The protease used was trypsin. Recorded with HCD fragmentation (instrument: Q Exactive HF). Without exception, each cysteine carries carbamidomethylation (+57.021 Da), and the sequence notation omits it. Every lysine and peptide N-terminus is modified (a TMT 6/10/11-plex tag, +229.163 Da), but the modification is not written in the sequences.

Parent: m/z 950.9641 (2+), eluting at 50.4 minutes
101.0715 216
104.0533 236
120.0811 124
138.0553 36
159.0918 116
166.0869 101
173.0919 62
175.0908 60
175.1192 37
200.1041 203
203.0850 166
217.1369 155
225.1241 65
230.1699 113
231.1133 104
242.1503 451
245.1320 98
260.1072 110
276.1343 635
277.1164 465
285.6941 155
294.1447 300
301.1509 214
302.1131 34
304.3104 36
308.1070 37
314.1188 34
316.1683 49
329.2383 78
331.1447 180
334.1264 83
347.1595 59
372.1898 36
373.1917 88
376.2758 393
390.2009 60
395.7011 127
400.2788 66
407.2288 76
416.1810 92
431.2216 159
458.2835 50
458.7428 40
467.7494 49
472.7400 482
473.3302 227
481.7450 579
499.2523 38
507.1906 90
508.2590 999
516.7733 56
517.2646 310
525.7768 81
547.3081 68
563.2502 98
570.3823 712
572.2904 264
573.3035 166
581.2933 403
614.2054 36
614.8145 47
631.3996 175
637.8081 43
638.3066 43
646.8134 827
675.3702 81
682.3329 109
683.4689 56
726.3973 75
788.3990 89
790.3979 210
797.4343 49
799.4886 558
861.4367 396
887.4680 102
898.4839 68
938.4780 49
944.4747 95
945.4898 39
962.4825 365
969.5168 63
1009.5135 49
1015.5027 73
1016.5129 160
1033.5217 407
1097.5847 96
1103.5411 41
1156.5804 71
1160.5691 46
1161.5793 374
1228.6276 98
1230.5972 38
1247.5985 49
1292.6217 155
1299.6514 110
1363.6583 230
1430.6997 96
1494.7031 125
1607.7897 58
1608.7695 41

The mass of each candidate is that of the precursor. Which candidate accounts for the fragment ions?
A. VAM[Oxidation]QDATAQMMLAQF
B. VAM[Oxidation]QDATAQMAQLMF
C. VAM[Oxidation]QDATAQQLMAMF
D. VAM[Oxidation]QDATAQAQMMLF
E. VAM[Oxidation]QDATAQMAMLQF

E, that is, VAM[Oxidation]QDATAQMAMLQF. b and y ions matched: 13 for A, 12 for B, 10 for C, 10 for D and 16 for E.

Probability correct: 99%
Assignments: Q immonium 101.0715; M immonium 104.0533; F immonium 120.0811; y1 166.0869; cleaved tag 230.1699; y2-H2O 276.1343; y2-NH3 277.1164; y2 294.1447; TAQ internal 301.1509; AML internal 316.1683; b1 329.2383; AQM internal 331.1447; MAM internal 334.1264; ATAQ internal 372.1898; MLQ internal 373.1917; y3-NH3 390.2009; b2 400.2788; y3 407.2288; QDAT internal 416.1810; b3 547.3081; b4 675.3702; b5-CH4SO 726.3973; b5 790.3979; b6-CH4SO 797.4343; b6 861.4367; b7-CH4SO 898.4839; b7-H2O 944.4747; b7 962.4825; b8-CH4SO 969.5168; b8-H2O 1015.5027; b8 1033.5217; b9-CH4SO 1097.5847; b9 1161.5793; b10-CH4SO 1228.6276; b10 1292.6217; b11-CH4SO 1299.6514; b11 1363.6583; b12-CH4SO 1430.6997; b12 1494.7031; b13 1607.7897